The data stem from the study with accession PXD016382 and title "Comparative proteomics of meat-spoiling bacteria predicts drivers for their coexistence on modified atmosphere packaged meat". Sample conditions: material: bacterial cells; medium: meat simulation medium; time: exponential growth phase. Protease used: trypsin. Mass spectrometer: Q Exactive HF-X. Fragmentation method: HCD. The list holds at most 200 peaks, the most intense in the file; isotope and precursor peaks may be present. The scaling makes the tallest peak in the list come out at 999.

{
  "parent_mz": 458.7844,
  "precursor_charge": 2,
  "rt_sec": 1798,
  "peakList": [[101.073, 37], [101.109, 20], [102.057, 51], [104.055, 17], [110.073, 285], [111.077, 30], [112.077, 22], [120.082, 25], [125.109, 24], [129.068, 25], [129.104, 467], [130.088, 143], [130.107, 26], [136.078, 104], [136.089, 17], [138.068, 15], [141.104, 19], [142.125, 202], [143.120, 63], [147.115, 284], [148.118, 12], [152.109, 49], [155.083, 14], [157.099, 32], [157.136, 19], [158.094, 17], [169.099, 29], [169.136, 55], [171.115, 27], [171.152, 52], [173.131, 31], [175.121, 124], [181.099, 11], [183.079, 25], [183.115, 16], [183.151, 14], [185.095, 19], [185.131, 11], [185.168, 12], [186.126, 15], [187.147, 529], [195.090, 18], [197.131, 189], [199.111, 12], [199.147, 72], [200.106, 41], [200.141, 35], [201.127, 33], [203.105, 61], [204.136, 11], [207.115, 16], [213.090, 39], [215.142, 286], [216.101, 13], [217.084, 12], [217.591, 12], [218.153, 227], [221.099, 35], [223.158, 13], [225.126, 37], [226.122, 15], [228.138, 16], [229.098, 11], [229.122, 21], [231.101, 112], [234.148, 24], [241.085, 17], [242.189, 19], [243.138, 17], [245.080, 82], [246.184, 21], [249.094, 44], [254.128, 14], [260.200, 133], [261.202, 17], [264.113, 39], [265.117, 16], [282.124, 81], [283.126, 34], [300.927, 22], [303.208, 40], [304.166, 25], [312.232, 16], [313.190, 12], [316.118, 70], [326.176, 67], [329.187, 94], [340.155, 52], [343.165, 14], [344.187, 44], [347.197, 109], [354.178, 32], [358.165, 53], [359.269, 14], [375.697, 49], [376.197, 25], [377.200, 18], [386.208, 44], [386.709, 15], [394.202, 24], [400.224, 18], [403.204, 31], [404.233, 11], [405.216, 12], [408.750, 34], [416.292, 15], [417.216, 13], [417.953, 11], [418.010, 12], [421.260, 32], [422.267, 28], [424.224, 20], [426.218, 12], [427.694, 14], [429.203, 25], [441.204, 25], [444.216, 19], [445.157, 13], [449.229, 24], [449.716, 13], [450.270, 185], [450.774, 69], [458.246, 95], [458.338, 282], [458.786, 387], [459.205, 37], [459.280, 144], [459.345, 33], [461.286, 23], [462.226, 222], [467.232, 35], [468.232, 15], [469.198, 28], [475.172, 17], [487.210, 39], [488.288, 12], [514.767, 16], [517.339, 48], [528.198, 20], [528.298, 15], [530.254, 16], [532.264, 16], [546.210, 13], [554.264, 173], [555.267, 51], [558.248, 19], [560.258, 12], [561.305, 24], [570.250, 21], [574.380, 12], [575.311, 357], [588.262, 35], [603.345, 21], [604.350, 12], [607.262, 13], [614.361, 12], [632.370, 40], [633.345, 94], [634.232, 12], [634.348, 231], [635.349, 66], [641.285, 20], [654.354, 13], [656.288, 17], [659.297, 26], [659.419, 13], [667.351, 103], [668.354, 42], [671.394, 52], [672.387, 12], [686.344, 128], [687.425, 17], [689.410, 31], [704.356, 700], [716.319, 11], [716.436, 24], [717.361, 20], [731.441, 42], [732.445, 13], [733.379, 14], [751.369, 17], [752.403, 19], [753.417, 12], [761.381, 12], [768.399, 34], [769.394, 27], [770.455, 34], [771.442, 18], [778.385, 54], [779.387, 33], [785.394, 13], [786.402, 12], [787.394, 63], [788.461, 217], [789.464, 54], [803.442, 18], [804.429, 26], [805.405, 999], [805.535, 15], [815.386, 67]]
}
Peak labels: {"147.115": "y1+ +K", "246.184": "y2+ +V", "303.208": "y3+ +G", "416.292": "y4+ +L", "517.339": "y5+ +T", "632.370": "y6+ +D", "731.441": "y7+ +V", "788.461": "y8+ +G", "186.126": "b2+ +KG", "400.224": "b4+ +VD", "614.361": "b6+ +TL", "671.394": "b7+ +G", "770.455": "b8+ +V", "129.104": "y1-H2O+", "130.088": "y1-NH3+", "771.442": "y8-NH3+", "169.099": "b2-NH3+", "654.354": "b7-NH3+", "753.417": "b8-NH3+", "101.109": "a1+", "450.270": "p-NH3++", "458.786": "p++", "130.107": "y1-H2O+ 13C", "148.118": "y1+ 13C", "450.774": "p-NH3++ 13C", "732.445": "y7+ 13C", "789.464": "y8+ 13C"}
Candidates:
1) KGVDTLGVK | strong, 90%
Modified residues: none; Elemental formula: C40H73N11O13; Monoisotopic mass: 915.5389 Da; Matched intensity: 19%; Bond coverage: 8 of 8; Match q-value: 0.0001; Observed mass: 915.554 Da